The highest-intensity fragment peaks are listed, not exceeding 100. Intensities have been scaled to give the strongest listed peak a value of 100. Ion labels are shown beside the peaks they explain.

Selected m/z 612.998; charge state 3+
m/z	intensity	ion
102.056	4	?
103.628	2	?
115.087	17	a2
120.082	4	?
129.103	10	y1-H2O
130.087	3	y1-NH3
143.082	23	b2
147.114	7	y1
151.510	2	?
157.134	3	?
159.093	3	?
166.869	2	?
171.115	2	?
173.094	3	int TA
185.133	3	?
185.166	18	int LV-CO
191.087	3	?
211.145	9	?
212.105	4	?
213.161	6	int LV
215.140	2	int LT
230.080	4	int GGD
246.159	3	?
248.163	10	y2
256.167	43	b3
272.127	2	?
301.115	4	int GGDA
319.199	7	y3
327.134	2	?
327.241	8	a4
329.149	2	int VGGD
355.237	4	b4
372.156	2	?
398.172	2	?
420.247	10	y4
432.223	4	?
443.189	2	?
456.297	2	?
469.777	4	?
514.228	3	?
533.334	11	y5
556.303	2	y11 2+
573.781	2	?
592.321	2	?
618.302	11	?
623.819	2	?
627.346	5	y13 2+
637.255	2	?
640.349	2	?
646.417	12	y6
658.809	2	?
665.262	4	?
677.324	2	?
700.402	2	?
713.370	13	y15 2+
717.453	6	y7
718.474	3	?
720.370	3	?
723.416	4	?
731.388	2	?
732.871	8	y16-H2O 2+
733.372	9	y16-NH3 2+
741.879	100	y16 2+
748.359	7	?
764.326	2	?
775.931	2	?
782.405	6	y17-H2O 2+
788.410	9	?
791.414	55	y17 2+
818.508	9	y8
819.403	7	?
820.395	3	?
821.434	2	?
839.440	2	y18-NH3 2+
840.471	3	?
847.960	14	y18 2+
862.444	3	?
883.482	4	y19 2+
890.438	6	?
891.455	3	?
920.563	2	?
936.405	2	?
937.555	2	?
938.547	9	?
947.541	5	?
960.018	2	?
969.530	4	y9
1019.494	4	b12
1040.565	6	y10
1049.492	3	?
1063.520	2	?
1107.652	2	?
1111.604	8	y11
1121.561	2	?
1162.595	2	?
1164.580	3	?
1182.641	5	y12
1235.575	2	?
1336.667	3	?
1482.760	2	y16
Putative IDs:
- AALVGGDAAAAETALLTATK + a sodium ion in place of a proton (+21.982 Da) (site open), 90%
Neutral mass: 1835.972 Da

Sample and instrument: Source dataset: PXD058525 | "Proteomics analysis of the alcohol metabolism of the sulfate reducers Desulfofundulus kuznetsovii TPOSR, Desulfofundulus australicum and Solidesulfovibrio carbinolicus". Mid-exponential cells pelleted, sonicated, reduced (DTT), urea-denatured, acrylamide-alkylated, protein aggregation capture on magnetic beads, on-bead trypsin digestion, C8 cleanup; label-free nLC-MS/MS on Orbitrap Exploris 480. Sample conditions: material: cells; genotype: wild type; treatment: electron donor: ethanol; dose: 20 mM; medium: sulfate basal medium with cobalt and vitamin B12; time: mid-exponential phase. The protease used was trypsin. Spectra from Orbitrap Exploris 480, fragmentation method HCD.